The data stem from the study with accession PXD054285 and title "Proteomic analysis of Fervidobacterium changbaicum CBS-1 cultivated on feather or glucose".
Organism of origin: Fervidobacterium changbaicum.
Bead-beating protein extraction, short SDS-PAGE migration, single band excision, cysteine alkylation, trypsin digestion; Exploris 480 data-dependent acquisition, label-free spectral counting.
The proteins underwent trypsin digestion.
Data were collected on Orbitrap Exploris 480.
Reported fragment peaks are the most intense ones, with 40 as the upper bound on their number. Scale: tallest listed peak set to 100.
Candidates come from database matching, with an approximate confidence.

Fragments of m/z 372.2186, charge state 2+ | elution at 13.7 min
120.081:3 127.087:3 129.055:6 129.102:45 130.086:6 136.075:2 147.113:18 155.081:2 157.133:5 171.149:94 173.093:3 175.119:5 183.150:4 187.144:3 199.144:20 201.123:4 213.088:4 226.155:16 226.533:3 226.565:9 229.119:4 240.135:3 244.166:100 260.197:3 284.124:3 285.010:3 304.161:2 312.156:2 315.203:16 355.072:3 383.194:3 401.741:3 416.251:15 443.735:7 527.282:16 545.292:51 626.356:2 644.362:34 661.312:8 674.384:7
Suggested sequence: VVETAPK 0.99
Elemental formula: C33H58N8O11
Theoretical neutral mass: 742.4225 Da
Precursor error: +0.2 ppm
Explained intensity: 83%
Protein's organism: Fervidobacterium changbaicum
Stretches of unproven order: none
Ion assignments: y1 147.113; y2 244.166; y3 315.203; y4 416.251; y5 545.292; y6 644.362; b2 199.144; y1-H2O 129.102; y1-NH3 130.086; y2-H2O 226.155; y5-H2O 527.282; y6-H2O 626.356; a2 171.149; internal-TA-H2O 155.081; internal-TA 173.093; internal-VE-CO 201.123; internal-VE 229.119